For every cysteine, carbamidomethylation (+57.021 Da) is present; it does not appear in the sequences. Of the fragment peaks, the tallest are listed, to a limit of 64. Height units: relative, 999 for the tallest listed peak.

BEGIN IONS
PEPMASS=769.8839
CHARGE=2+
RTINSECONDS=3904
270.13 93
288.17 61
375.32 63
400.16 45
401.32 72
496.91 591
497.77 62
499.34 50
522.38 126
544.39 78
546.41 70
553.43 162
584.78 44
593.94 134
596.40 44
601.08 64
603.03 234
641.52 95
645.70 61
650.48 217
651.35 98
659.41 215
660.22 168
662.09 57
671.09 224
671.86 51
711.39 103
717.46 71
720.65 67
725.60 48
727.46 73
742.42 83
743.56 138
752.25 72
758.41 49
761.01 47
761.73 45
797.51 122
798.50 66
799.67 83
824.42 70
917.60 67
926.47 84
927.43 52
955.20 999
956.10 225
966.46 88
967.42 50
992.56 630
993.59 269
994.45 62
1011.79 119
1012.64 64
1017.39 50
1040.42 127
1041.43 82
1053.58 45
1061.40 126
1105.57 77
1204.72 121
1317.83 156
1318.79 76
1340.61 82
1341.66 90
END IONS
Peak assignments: y3 (375.32); y4 (522.38); y5 (650.48); y6 (797.51); y7 (926.47); y8 (1040.42); y11 (1340.61); y11++ (671.09); y12++ (720.65); b5 (499.34); b7 (742.42); b9 (1017.39); b6-NH3 (596.40); b7-NH3 (725.60); precursor-H2O++ (761.01); y5 isotope (651.35); y6 isotope (798.50); y7 isotope (927.43); y8 isotope (1041.43)
Sequences that fit:
1. VVGGWNEFQFAER (good, 90%)
Modified residues: none; Theoretical neutral mass: 1537.7314 Da; Intensity explained: 22%; Measured neutral mass: 1537.753 Da

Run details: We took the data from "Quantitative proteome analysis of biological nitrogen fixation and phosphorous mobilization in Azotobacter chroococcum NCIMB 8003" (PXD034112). The sample: organism: Azotobacter chroococcum; strain: NCIMB 8003; material: cells. The digesting enzyme was trypsin. Mass spectrometer: Orbitrap Fusion. Fragmentation method: CID. MS2 resolution: low (0.5 m/z tolerance).